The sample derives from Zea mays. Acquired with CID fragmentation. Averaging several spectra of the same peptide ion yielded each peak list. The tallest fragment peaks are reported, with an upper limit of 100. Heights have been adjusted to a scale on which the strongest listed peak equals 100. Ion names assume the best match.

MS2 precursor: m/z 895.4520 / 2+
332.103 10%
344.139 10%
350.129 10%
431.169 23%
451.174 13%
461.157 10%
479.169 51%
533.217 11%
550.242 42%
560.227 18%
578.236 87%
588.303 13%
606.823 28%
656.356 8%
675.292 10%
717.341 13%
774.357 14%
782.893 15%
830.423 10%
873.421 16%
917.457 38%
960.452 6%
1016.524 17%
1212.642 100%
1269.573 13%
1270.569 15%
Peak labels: 588.30 y6, 717.34 y7, 830.42 y8, 917.46 y9, 1016.52 y10, 1212.64 y12, 606.82 y12^2, 656.36 y13^2, 350.13 b3, 479.17 b4, 578.24 b5, 675.29 b6, 774.36 b7, 873.42 b8, 960.45 b9, 461.16 b4-H2O, 560.23 b5-H2O, 451.17 a4, 550.24 a5, 332.10 internal-SDE, 344.14 internal-DEV, 431.17 internal-SDEV
Shortlist:
  FSDEVPVVSLEGIDGAR - almost certain
Modifications: none | Chemical formula: C78H124N20O28 | Calculated monoisotopic mass: 1788.8894 Da | Explained intensity: 91%